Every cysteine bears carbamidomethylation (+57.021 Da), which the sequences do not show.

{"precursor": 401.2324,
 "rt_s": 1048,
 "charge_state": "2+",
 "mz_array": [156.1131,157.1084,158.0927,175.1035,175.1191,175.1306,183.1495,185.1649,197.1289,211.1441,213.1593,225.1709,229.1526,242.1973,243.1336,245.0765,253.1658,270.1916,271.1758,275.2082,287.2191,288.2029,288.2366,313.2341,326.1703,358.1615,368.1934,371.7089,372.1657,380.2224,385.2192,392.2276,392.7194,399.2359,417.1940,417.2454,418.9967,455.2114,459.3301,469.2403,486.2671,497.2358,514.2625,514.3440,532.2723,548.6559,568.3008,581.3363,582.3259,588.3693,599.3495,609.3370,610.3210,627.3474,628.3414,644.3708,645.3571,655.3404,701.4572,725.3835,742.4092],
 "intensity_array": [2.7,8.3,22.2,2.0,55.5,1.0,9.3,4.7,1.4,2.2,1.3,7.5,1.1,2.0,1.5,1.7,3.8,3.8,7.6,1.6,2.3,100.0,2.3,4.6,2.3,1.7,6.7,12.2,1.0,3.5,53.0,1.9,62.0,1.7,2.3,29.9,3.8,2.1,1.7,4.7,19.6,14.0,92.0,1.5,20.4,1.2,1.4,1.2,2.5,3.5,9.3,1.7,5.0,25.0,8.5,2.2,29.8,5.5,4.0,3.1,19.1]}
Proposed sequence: GAQKEIR (possible)
Neutral mass: 800.450 Da
Matched peaks:
| m/z | ion |
|---|---|
| 175.1191 | y1 |
| 288.2029 | y2 |
| 417.2454 | y3 |
| 385.2192 | b4 |
| 514.2625 | b5 |
| 627.3474 | b6 |
| 157.1084 | y1-H2O |
| 158.0927 | y1-NH3 |
| 270.1916 | y2-H2O |
| 271.1758 | y2-NH3 |
| 399.2359 | y3-H2O |
| 368.1934 | b4-NH3 |
| 497.2358 | b5-NH3 |
| 609.3370 | b6-H2O |
| 610.3210 | b6-NH3 |
| 486.2671 | a5 |
| 599.3495 | a6 |
| 392.2276 | prec-H2O^2 |
| 392.7194 | prec-NH3^2 |
| 243.1336 | internal-EI |

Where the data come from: Organism: Aquifex aeolicus. Recorded for this sample: strain: VF5; material: cells; medium: SME mineral medium with H2/CO2 and thiosulfate; time: late exponential phase; extract: soluble fraction. The digestion used trypsin. Instrument used: Q Exactive. Fragmentation used: HCD.